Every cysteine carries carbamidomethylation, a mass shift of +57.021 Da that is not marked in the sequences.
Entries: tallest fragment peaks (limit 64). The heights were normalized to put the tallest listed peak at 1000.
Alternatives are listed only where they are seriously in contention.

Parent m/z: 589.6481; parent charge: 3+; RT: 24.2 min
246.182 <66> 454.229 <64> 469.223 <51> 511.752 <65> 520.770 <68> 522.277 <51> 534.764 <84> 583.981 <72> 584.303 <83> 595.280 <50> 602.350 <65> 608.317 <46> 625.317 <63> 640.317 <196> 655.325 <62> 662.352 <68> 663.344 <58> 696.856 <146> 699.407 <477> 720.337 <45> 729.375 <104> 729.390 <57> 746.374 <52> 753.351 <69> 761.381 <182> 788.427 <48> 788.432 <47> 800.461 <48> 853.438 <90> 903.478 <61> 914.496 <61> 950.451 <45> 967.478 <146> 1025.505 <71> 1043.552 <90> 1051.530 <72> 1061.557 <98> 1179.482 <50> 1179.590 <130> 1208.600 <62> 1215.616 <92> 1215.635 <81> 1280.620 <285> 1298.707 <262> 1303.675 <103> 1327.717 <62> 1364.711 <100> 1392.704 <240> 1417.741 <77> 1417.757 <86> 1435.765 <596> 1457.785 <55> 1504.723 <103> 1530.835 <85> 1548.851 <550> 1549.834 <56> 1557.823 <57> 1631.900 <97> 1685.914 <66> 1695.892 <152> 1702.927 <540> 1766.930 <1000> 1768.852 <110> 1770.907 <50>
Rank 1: AM[Oxidation]IHRVENTPNIEVK - 99%
Matched intensity: 63%
Bond coverage: 13 of 14
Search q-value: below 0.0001
Protein's organism: Chryseobacterium nematophagum
Precursor neutral mass: 1765.922 Da
Marked peaks:
ion	m/z
y2	246.182
internal-PNIE	454.229
b4	469.223
y9++	522.277
b9++	534.764
precursor-NH3+++	583.981
y5	602.350
b5	625.317
b11++	640.317
b12++	696.856
y6	699.407
b13++	761.381
y7	800.461
b7	853.438
b8-CH4SO	903.478
y8	914.496
b8-NH3	950.451
b8	967.478
y9	1043.552
y11	1298.707
a12	1364.711
b12	1392.704
y12-H2O	1417.757
y12	1435.765
b13-NH3	1504.723
y13-H2O	1530.835
y13	1548.851
y14	1695.892
precursor	1766.930

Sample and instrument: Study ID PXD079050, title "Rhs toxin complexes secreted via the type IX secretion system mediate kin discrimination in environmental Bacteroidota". The sample derives from Chryseobacterium nematophagum. Conditions of this sample: material: culture supernatant (secreted proteins); time: overnight culture; extract: TCA precipitation. The peptides result from digestion with trypsin. The experiment used timsTOF HT as its mass spectrometer.